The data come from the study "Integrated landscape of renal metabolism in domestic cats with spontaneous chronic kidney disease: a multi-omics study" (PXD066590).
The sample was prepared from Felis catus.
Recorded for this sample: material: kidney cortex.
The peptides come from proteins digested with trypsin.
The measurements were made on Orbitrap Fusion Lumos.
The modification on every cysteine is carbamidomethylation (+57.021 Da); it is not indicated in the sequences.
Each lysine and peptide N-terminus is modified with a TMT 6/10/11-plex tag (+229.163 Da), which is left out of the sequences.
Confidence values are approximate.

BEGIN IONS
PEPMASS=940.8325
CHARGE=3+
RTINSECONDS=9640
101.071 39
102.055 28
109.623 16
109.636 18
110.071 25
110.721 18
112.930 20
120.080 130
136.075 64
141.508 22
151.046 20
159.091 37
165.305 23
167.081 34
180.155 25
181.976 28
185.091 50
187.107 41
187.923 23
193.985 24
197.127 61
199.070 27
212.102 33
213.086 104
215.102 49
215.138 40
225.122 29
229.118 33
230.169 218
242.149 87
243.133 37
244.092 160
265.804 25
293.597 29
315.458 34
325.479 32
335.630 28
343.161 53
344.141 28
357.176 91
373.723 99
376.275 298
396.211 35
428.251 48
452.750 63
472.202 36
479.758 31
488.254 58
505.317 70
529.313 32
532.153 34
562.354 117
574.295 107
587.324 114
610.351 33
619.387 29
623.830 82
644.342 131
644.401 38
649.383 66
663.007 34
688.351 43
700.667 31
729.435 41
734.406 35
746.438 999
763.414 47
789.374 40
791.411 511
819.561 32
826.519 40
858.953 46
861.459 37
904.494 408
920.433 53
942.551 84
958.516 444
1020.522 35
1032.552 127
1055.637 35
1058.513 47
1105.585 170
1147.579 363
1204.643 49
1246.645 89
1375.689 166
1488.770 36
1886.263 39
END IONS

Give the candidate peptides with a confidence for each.
1) EEVGFLQDVELQVFPDPSWK (prob. 99%)

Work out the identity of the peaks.
376.275 y1+; 562.354 y2+; 649.383 y3+; 746.438 y4+; 373.723 y4++; 861.459 y5+; 958.516 y6+; 479.758 y6++; 1105.585 y7+; 1204.643 y8+; 488.254 b2+; 587.324 b3+; 644.342 b4+; 791.411 b5+; 904.494 b6+; 1032.552 b7+; 1147.579 b8+; 1246.645 b9+; 1375.689 b10+; 1488.770 b11+; 763.414 a5+; 167.081 int. PS-H2O; 185.091 int. PS; 187.107 int. DV-CO; 213.086 int. PD; 215.102 int. DV; 215.138 int. EL-CO; 225.122 int. EL-H2O; 229.118 int. EV; 242.149 int. LQ; 243.133 int. EL; 244.092 int. QD; 343.161 int. QDV; 344.141 int. DVE; 357.176 int. LQD; 472.202 int. QDVE; 101.071 immonium Q; 102.055 immonium E; 120.080 immonium F; 159.091 immonium W; 230.169 intact tag

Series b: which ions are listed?
b2, b3, b4, b5, b6, b7, b8, b9, b10 and b11.

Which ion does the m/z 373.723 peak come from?
The ion y4++ accounts for m/z 373.723: the last 4 residues (PSWK), charge 2+.